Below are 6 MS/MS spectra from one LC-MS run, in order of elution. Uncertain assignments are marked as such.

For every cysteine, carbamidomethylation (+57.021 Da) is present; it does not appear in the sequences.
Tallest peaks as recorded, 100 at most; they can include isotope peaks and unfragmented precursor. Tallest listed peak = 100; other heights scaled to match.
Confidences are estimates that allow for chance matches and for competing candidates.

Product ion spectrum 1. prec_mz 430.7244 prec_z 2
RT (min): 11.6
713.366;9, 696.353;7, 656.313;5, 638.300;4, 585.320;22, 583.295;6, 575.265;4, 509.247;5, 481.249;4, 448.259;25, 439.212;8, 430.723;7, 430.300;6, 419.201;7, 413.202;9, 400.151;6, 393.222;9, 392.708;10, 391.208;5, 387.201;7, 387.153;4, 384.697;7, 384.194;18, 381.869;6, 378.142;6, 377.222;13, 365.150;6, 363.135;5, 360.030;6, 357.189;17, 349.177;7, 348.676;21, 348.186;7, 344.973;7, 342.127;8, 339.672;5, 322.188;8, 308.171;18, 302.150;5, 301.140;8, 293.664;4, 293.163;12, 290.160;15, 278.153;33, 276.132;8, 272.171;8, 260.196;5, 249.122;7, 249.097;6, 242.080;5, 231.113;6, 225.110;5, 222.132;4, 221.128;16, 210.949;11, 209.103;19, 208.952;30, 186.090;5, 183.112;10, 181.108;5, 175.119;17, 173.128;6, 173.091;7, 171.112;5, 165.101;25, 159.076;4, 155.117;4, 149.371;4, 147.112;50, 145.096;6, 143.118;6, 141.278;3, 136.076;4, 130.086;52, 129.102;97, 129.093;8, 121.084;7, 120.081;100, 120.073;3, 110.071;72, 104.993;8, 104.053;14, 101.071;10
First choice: FQHAVMK
Assignment confidence: 99%
Runners-up: none
Neutral mass: 859.434 Da
Assigned peaks:
101.071  immonium Q
104.053  immonium M
110.071  immonium H
120.081  immonium F
121.084  immonium F isotope
129.102  y1-H2O
130.086  y1-NH3
143.118  internal AV-CO
147.112  y1
171.112  internal AV
181.108  internal HA-CO
209.103  internal HA
276.132  b2
278.153  y2
293.163  y5^2
293.664  y5^2 isotope
302.150  internal AVM
308.171  internal HAV
348.676  y6-NH3^2
349.177  y6-NH3^2 isotope
357.189  y6^2
377.222  y3
430.723  prec^2
439.212  internal HAVM
448.259  y4
583.295  b5
585.320  y5
696.353  y6-NH3
713.366  y6

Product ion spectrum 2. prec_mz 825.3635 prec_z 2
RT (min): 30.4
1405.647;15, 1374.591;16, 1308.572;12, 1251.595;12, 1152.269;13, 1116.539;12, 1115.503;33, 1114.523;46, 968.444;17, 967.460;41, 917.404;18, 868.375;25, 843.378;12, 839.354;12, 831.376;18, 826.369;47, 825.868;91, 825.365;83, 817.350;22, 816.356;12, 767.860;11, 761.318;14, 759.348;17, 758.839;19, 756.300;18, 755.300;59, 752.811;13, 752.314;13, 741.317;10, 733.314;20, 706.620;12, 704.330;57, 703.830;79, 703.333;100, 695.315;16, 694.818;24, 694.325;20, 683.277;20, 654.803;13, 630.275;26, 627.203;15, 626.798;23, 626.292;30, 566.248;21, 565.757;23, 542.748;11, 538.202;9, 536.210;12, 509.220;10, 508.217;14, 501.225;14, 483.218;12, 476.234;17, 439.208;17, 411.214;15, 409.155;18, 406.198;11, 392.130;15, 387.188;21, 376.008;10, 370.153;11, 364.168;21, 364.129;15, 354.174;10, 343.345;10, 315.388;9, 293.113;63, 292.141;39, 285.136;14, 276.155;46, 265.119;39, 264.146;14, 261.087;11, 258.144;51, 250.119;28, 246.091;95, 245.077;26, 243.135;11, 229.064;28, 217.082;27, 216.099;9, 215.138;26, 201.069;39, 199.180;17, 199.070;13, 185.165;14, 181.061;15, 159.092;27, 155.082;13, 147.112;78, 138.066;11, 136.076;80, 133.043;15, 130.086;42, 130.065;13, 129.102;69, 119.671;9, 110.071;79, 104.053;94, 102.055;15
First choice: unassigned
Neutral mass: 1648.712 Da

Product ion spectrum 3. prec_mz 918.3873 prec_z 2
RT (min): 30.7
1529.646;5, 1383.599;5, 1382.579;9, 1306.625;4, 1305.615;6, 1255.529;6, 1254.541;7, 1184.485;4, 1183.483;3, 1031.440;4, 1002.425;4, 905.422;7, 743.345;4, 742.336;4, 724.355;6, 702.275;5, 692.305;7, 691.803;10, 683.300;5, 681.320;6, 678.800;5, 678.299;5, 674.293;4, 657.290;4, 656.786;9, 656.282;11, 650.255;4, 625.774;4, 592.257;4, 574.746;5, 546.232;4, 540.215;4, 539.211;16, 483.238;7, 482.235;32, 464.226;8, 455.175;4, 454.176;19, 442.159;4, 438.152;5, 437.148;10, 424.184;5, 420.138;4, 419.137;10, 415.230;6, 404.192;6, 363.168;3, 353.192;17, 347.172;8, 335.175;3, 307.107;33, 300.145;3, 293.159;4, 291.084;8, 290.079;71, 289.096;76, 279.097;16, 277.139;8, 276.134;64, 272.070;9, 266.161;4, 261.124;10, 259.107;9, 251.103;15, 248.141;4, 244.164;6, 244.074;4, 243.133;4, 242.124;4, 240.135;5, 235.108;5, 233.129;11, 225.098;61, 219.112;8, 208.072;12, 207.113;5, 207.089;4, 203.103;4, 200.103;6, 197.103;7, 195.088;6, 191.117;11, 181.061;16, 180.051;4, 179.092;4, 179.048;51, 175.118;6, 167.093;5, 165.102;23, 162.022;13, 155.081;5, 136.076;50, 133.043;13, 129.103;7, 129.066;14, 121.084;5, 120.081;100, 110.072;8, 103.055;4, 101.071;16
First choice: SHKEPYYDYAGAFQC
Assignment confidence: 99%
Runners-up: none
Neutral mass: 1834.760 Da
Assigned peaks:
101.071  immonium Q
110.072  immonium H
120.081  immonium F
121.084  immonium F isotope
129.066  internal AG
133.043  immonium C(cam)
136.076  immonium Y
179.048  y1
180.051  y1 isotope
191.117  internal AF-CO
197.103  a2
200.103  internal AGA
207.089  b2-H2O
207.113  internal YA-CO
219.112  internal AF
225.098  b2
233.129  internal PY-CO
235.108  internal YA
248.141  internal FQ-CO
251.103  internal YD-CO
261.124  internal PY
266.161  internal HK
276.134  internal FQ
277.139  internal FQ isotope
279.097  internal YD
289.096  y2-H2O
290.079  y2-NH3
291.084  y2-NH3 isotope
307.107  y2
347.172  internal AFQ
353.192  b3
363.168  internal YAGA
404.192  internal GAFQ
424.184  internal PYY
437.148  y3-NH3
438.152  y3-NH3 isotope
442.159  internal YYD
454.176  y3
455.175  y3 isotope
464.226  b4-H2O
482.235  b4
483.238  b4 isotope
539.211  internal PYYD
540.215  internal PYYD isotope
592.257  b9^2
656.282  b11^2
656.786  b11^2 isotope
657.290  b11^2 2nd isotope
683.300  b12-NH3^2
691.803  b12^2
692.305  b12^2 isotope
702.275  internal PYYDY
905.422  b7
1002.425  b8-H2O
1254.541  b10
1382.579  b12
1529.646  b13

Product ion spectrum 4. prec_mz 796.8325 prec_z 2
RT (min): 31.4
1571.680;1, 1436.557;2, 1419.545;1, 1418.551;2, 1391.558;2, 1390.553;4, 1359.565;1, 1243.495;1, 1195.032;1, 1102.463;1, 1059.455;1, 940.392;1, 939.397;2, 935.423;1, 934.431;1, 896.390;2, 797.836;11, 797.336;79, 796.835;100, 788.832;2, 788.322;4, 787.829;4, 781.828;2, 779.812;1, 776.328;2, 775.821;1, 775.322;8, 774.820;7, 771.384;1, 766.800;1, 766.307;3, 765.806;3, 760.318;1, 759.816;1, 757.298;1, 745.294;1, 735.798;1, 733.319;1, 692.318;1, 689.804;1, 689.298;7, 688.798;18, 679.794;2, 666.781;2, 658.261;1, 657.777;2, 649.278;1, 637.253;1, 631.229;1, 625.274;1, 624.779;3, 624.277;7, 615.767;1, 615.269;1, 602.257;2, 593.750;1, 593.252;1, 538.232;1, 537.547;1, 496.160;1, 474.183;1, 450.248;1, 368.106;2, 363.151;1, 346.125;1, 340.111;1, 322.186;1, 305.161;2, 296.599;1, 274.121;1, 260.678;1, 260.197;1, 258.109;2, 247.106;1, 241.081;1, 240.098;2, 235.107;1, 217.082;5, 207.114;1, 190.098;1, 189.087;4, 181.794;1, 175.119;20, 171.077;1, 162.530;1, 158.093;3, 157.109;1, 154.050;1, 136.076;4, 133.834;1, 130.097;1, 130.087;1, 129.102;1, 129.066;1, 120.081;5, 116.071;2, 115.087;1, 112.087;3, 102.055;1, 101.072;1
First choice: SEEQYYGYTGAFR with a sodium ion in place of a proton (+21.982 Da); the site is not settled
Assignment confidence: 90%
Runners-up: none
Neutral mass: 1591.650 Da
Assigned peaks:
101.072  immonium Q
102.055  immonium E
112.087  immonium R-NH3
120.081  immonium F
129.066  internal GA
136.076  immonium Y
157.109  y1-H2O
158.093  y1-NH3
175.119  y1
189.087  a2
217.082  b2
305.161  y2-NH3
322.186  y2
340.111  a3
368.106  b3
450.248  y4
496.160  b4
679.794  y11-H2O^2
688.798  y11^2
689.298  y11^2 isotope
689.804  y11^2 2nd isotope
771.384  y7
787.829  prec-H2O^2
796.835  prec^2
797.336  prec^2 isotope
797.836  prec^2 2nd isotope
934.431  y8
1359.565  y11-NH3
1390.553  a12
1391.558  a12 isotope
1418.551  b12
1419.545  b12 isotope

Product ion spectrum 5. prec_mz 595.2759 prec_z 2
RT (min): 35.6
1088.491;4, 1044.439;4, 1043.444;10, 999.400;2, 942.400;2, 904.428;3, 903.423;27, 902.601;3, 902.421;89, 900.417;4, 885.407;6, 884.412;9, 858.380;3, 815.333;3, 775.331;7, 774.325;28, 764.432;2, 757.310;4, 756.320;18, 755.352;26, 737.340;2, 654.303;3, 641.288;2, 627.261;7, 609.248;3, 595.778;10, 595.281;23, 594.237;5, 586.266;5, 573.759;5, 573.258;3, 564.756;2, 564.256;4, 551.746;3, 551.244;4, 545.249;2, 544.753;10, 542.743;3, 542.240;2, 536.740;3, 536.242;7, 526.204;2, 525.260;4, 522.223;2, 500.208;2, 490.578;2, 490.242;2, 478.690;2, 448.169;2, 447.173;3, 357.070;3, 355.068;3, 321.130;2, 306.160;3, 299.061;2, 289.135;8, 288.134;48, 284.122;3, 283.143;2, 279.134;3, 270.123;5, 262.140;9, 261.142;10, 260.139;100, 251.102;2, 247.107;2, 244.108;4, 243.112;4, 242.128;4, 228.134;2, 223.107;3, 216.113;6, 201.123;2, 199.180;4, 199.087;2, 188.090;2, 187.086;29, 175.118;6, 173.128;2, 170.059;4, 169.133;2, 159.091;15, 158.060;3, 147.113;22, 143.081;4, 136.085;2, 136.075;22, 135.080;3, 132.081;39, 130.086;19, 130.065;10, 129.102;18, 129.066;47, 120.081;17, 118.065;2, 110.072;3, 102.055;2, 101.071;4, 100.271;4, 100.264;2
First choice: TWFTEQLDK, carrying a sodium ion in place of a proton (+21.982 Da) at an undetermined site
Assignment confidence: 90%
Runners-up: none
Neutral mass: 1188.537 Da
Assigned peaks:
101.071  immonium Q
120.081  immonium F
129.102  y1-H2O
130.086  y1-NH3
147.113  y1
159.091  immonium W
260.139  a2
261.142  a2 isotope
262.140  y2
270.123  b2-H2O
288.134  b2
289.135  b2 isotope
544.753  y8^2
586.266  prec-H2O^2
595.281  prec^2
595.778  prec^2 isotope
654.303  y5
737.340  y6-H2O
755.352  y6
815.333  b6
884.412  y7-H2O
885.407  y7-H2O isotope
902.421  y7
903.423  y7 isotope
904.428  y7 2nd isotope
1043.444  b8
1044.439  b8 isotope
1088.491  y8

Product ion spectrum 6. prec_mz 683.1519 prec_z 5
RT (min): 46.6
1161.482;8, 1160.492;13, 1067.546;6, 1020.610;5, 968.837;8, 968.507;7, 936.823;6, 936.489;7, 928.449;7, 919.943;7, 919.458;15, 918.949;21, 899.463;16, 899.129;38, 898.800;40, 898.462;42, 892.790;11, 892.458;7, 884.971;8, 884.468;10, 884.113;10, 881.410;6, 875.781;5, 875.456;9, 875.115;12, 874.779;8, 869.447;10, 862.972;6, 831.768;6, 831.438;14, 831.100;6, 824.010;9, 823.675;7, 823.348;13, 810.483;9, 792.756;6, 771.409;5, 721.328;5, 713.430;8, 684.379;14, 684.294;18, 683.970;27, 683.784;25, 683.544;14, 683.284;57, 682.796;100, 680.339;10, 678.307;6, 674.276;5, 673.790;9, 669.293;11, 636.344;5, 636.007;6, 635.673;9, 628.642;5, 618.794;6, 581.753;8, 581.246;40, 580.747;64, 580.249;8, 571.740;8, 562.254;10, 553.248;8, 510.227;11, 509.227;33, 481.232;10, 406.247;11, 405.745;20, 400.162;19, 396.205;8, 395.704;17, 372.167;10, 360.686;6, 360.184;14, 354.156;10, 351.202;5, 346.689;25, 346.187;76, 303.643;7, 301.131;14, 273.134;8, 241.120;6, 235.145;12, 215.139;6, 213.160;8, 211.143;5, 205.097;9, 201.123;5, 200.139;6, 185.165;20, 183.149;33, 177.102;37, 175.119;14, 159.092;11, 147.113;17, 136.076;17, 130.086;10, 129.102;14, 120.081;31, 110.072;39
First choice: no peptide assigned
Neutral mass: 3410.723 Da

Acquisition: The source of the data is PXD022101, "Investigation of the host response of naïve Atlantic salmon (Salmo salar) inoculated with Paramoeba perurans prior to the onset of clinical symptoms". Organism: Salmo salar. Experimental condition: material: blood serum. The proteins underwent trypsin digestion. These are HCD spectra acquired on Q Exactive.